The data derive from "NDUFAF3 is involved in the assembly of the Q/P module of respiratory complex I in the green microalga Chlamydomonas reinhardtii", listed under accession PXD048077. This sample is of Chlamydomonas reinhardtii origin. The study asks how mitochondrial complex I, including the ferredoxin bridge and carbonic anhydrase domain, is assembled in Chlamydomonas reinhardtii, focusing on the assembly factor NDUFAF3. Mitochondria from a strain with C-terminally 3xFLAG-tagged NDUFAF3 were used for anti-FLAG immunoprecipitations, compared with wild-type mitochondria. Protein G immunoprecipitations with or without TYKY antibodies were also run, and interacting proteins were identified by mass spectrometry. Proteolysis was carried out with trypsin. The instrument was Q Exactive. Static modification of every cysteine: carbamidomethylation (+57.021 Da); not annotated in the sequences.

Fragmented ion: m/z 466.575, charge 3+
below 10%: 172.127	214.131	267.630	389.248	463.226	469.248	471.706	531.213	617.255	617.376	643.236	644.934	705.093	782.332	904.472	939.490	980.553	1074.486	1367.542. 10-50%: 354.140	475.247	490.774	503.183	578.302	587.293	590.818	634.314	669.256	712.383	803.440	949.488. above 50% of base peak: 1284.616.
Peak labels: {"1284.616": "y11", "578.302": "y10^2", "354.140": "internal DTH", "782.332": "b7", "389.248": "y3", "939.490": "y8"}
Best match: LEDTHGELNLTR
Assignment confidence: 90%
Mods: none
Bonds covered: 5 of 11
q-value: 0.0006
Protein: Uncharacterized protein (CHLRE_03g143807v5, A0A2K3DV03)
Protein positions: 180-191
Species: Chlamydomonas reinhardtii
Precursor neutral mass: 1396.703 Da
Residues whose order the peaks leave open: D3-T4, H5-E7, L8-N9, L10-R12